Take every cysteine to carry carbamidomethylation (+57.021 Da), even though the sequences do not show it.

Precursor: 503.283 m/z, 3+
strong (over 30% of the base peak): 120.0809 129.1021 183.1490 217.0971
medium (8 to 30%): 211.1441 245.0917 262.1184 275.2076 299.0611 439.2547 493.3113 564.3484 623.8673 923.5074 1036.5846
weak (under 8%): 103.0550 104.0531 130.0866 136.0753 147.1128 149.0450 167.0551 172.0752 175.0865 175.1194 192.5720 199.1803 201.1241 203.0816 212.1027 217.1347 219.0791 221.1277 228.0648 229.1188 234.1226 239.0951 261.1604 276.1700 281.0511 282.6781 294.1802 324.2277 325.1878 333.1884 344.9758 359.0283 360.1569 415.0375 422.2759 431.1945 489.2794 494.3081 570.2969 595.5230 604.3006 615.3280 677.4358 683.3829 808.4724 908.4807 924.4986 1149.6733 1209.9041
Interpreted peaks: 147.1128 [y1+], 275.2076 [y2+], 422.2759 [y3+], 493.3113 [y4+], 564.3484 [y5+], 282.6781 [y5++], 677.4358 [y6+], 808.4724 [y7+], 923.5074 [y8+], 1036.5846 [y9+], 1149.6733 [y10+], 623.8673 [y11++], 262.1184 [b2+], 129.1021 [y1-H2O+], 130.0866 [y1-NH3+], 245.0917 [b2-NH3+], 234.1226 [a2+], 183.1490 [internal PI-CO], 201.1241 [internal LD-CO], 211.1441 [internal PI], 212.1027 [internal NP], 229.1188 [internal LD], 276.1700 [internal FK], 324.2277 [internal PIL], 325.1878 [internal NPI], 360.1569 [internal LDM], 431.1945 [internal DMLA], 439.2547 [internal PILD], 570.2969 [internal PILDM], 683.3829 [internal PILDML], 104.0531 [Imm-M], 120.0809 [Imm-F]
ID: FNPILDMLAAFKK
Assignment confidence: secure, 99%
Alternative assignments: none
Modifications: none | Matched intensity: 72% | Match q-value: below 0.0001

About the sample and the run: The sample was sourced from Mus musculus. Experimental condition: genotype: wild type; material: skeletal muscle; extract: integral membrane fraction (carbonate-extracted); time: adult. Digested with trypsin.